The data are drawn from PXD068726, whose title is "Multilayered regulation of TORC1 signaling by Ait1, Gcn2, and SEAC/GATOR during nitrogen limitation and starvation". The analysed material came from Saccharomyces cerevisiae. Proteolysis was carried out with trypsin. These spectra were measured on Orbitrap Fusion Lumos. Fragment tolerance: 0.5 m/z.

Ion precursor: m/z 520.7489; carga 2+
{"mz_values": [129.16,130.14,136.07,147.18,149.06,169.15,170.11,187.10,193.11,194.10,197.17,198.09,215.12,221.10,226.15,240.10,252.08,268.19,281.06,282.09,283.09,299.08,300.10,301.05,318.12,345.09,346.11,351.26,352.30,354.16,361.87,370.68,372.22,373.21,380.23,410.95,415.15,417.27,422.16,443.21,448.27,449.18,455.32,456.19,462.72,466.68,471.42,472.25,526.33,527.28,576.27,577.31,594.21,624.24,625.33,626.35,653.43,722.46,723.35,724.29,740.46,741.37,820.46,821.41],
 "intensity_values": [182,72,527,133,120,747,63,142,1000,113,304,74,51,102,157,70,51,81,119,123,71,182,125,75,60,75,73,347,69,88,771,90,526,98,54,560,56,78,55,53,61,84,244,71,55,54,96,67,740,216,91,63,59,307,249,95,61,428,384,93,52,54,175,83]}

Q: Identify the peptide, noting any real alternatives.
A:
1) GYPVAT[Phospho]PQK | 99%

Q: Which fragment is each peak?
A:
m/z 147.18: y1
m/z 372.22: y3
m/z 624.24: y5
m/z 723.35: y6
m/z 820.46: y7
m/z 410.95: y7(2+)
m/z 221.10: b2
m/z 318.12: b3
m/z 417.27: b4
m/z 354.16: y3-H2O
m/z 455.32: y4-H3PO4
m/z 526.33: y5-H3PO4
m/z 722.46: y7-H3PO4
m/z 361.87: y7-H3PO4(2+)
m/z 443.21: y8-H3PO4(2+)
m/z 193.11: a2
m/z 136.07: imm. Y
m/z 373.21: y3 isotope
m/z 456.19: y4-H3PO4 isotope
m/z 527.28: y5-H3PO4 isotope
m/z 724.29: y6 isotope
m/z 821.41: y7 isotope

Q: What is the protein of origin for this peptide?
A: Tyrosine--tRNA ligase, cytoplasmic (TYS1, P36421), residues 354 to 362.

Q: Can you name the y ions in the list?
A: y1, y3, y5, y6 and y7.

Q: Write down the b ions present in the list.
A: b2, b3 and b4.

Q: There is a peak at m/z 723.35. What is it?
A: The peak at m/z 723.35 is assigned to y6, which represents the last 6 residues (VATPQK), charge 1+.